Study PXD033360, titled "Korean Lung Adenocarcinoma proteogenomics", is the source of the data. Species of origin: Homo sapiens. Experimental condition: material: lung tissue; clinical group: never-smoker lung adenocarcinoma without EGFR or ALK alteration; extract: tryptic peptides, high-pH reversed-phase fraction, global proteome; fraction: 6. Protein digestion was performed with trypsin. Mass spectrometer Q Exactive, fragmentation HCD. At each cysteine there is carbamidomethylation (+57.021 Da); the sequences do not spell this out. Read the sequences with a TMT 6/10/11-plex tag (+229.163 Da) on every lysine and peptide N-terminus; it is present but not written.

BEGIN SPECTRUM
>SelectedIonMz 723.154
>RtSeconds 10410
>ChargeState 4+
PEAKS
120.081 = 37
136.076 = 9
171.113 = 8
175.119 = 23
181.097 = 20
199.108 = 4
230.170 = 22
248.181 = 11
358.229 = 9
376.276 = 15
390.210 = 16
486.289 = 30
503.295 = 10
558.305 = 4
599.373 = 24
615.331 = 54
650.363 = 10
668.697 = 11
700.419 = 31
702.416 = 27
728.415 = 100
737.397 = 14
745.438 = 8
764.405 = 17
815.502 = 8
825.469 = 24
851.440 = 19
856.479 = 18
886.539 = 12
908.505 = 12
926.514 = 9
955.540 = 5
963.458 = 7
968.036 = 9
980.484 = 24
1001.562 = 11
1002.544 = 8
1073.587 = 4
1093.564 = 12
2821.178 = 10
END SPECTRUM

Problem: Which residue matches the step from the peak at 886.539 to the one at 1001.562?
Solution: The peaks are 115.023 apart, matching aspartate (D) with residue mass 115.027.

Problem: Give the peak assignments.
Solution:
ion	m/z
y1 +R	175.119
y6	702.416
y7 +L	815.502
y8 +A	886.539
y9 +D	1001.562
y14(2+)	825.469
y17(2+) +LGD	968.036
b1 +Q	358.229
b2 +Q	486.289
b3 +L	599.373
b4 +E	728.415
b5 +Q	856.479
b6 +V	955.540
b15(2+)	1002.544
b15(3+)	668.697
a4	700.419
int LG	171.113
cleaved tag	230.170

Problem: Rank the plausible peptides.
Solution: QQLEQVLGDHRELIDALTAEILR - 0.99

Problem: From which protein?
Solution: Spindle and centriole-associated protein 1 (SPICE1, Q8N0Z3), residues 398 to 420.

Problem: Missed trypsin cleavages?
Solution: 1 missed, following R11.

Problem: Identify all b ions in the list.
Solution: b1, b2, b3, b4, b5, b6 and b15.

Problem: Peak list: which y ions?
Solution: y1, y6, y7, y8, y9, y14 and y17.